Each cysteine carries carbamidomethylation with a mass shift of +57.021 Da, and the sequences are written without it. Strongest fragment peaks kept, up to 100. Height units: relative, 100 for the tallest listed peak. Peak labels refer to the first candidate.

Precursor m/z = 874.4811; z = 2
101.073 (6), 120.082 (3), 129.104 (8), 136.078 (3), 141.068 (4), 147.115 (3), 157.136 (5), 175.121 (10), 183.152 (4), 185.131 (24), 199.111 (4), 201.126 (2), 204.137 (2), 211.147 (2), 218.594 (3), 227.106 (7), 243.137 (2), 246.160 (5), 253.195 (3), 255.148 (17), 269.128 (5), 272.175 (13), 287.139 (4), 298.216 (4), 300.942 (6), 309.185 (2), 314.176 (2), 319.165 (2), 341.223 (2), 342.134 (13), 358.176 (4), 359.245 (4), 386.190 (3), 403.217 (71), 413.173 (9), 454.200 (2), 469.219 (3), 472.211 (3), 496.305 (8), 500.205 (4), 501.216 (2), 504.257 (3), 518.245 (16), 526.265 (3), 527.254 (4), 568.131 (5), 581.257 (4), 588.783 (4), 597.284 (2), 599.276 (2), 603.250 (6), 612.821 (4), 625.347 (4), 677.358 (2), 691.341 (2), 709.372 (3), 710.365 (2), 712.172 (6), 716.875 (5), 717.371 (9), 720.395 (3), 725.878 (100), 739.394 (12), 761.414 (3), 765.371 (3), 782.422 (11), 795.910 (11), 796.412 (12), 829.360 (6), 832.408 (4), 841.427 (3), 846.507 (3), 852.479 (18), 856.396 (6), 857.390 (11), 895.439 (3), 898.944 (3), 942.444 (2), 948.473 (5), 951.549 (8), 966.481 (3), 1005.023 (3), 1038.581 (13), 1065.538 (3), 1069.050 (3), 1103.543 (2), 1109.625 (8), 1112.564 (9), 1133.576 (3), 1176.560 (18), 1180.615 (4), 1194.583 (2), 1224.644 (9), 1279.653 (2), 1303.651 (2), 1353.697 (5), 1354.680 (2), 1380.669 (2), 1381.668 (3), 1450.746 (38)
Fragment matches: y(1) +R 175.121, y(2) +A 246.160, y(3) +L 359.245, y(4) +H 496.305, y(5) +E 625.347, y(6) +N 739.394, y(7) +L 852.479, y(8) +V 951.549, y(9) +S 1038.581, y(10) +A 1109.625, y(11) +D 1224.644, y(12) +E 1353.697, y(13) +P 1450.746, y(13)(2+) 725.878, y(14)(2+) +I 782.422, b(2) +LA 185.131, b(3) +I 298.216, y(13)-H2O(2+) 716.875, y(13)-NH3(2+) 717.371, a(2) 157.136, int(IP-CO) 183.152, int(PE-CO) 199.111, int(IP) 211.147, int(PE) 227.106, int(PED) 342.134, int(PEDA) 413.173, int(PEDAS) 500.205, int(PEDASV) 599.276
What it could be:
1) LAIPEDASVLNEHLAR	near certain
PTMs: none; Formula: C76H126N22O25; Calculated monoisotopic mass: 1746.9264 Da; Precursor error: +12.1 ppm; Matched intensity: 47%; Backbone bonds with an ion: 14 of 15; Protein: DNA polymerase I (polA, A0AAW9K2K1); Taxon: Carnobacterium maltaromaticum; Precursor neutral mass: 1746.948 Da; Order not fixed by the main ion series: L1-A2
Likely co-fragmented peptide: GTQAEQIVDTYKIPHISTGDM(+15.99)FR, charge 3, m/z 875.11; its peaks: b(3) 287.139, b(4) 358.176, y(7) 829.360, y(8) 942.444, y(10) 1176.560

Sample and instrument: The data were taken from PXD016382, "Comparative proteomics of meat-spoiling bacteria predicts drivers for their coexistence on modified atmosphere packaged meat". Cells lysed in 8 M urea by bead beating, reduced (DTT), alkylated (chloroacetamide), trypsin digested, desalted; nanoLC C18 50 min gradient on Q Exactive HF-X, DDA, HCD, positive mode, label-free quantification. Sample details: material: bacterial cells; medium: meat simulation medium; time: exponential growth phase. Protein cleavage by trypsin. Acquisition details: instrument Q Exactive HF-X, fragmentation HCD.